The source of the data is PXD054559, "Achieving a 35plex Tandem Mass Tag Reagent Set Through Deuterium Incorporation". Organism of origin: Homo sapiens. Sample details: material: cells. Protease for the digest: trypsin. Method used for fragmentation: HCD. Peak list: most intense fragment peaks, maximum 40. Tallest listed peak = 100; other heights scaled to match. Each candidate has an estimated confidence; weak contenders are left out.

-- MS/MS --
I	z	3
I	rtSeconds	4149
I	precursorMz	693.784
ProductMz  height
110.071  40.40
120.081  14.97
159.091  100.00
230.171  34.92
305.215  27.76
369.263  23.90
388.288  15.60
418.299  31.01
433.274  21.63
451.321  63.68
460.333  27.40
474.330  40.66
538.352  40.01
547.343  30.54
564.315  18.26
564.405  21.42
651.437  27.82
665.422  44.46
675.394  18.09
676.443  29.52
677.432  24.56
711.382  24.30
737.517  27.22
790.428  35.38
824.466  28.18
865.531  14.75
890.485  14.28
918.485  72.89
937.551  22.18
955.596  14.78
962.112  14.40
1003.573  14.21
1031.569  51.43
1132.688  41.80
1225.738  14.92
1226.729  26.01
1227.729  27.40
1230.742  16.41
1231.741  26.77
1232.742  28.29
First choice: [TMTpro]-K[TMTpro]PIPGIDVLSK[TMTpro]
P(correct): 99%
PTMs: a TMTpro tag on the N-terminus, a TMTpro tag on K1 and a TMTpro tag on K11
Elemental formula: C78[13C]21H170N16[15N]6O24
Calculated monoisotopic mass: 2078.3285 Da
Cleavages seen: 7 of 10
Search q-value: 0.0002
Residues the ladder does not order: P2-I3, P4-I6
Annotation:
451.321,y1
665.422,b7++
1132.688,y8
474.330,b3++
538.352,y2
651.437,y3
305.215,cleaved tag
737.517,b1
369.263,b1++
433.274,y5++
865.531,y5